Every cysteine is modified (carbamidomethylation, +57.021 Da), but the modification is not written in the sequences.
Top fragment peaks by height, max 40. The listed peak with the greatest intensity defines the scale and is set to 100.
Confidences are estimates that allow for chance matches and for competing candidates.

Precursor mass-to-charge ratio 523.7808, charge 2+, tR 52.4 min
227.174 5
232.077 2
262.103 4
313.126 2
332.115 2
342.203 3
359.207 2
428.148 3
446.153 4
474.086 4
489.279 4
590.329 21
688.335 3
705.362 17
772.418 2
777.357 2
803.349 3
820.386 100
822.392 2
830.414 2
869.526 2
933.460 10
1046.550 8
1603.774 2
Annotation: 227.174 (b2), 342.203 (b3), 446.153 (int DDTN), 489.279 (y4), 590.329 (y5), 688.335 (y6-NH3), 705.362 (y6), 803.349 (y7-NH3), 820.386 (y7), 933.460 (y8), 1046.550 (precursor)
Proposed sequence: LIDDTNISR
Reliability: 0.99
Other candidates: nothing close
Mods: none | Theoretical neutral mass: 1045.5404 Da | Precursor error: +6.4 ppm | Intensity explained: 85% | Bond coverage: 5 of 8 | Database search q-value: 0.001 | Neutral mass: 1045.547 Da | Order taken from the database: N6-R9

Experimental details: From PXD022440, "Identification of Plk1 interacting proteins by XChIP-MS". Sampled organism(s): Xenopus laevis. Formaldehyde cross-linked nuclei, sonication, immunoprecipitation with anti-Plk1 or pre-immune serum on protein A Sepharose, short SDS-PAGE, in-gel trypsin digestion; nanoRSLC C18 75 cm, 180 min gradient, TripleTOF 4600, DDA top 20 CID. Conditions of this sample: material: chromatin immunoprecipitate from sperm nuclei replicated in egg extract; extract: formaldehyde cross-linked chromatin immunoprecipitation, in-gel tryptic digest. Cleavage enzyme: trypsin. Spectrometer: TripleTOF 4600.